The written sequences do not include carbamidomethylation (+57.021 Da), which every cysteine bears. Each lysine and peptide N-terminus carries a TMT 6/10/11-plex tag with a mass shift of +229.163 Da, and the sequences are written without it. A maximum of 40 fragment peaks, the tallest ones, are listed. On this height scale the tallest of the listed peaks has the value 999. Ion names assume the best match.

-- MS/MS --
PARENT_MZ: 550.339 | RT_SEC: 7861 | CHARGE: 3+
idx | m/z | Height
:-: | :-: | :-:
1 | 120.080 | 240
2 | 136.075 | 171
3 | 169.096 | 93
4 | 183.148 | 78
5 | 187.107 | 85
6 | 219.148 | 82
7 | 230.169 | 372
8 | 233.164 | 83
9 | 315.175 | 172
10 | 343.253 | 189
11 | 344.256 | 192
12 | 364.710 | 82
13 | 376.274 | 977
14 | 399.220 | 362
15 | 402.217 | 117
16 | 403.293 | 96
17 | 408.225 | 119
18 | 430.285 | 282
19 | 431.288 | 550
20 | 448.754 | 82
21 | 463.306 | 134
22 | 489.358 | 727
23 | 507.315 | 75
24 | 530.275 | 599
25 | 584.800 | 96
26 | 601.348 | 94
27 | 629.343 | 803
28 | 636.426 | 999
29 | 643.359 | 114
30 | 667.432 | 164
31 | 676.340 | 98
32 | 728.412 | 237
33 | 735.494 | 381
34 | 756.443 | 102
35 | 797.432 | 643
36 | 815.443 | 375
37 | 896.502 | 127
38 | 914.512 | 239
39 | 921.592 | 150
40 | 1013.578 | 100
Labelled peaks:
| m/z | ion |
|---|---|
| 120.08 | F immonium |
| 169.10 | internal VS-H2O |
| 187.11 | internal VS |
| 230.17 | whole tag |
| 376.27 | y1 |
| 402.22 | b2 |
| 489.36 | y2 |
| 530.28 | b3 |
| 601.35 | a4 |
| 629.34 | b4 |
| 636.43 | y3 |
| 728.41 | b5 |
| 735.49 | y4 |
| 797.43 | b6-H2O |
| 815.44 | b6 |
| 896.50 | b7-H2O |
| 914.51 | b7 |
| 921.59 | y6 |
| 1013.58 | b8 |
Peptide call: GDQVVSVVFIK, very high
Calculated mass: 1647.9965 Da | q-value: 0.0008 | Source protein: Heparan sulfate proteoglycan 2 (HSPG2, A0ABI8AJX6) | Position in protein: 128-138 | Protein's organism: Felis catus | Peptide ends: one end was not made by the enzyme | Stretches of unproven order: G1-D2

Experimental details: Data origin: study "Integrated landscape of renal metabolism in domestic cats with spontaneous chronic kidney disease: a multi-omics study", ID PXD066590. Sample source (organism): Felis catus. The sample: material: kidney cortex. Proteolysis: trypsin. The data come from Orbitrap Fusion Lumos.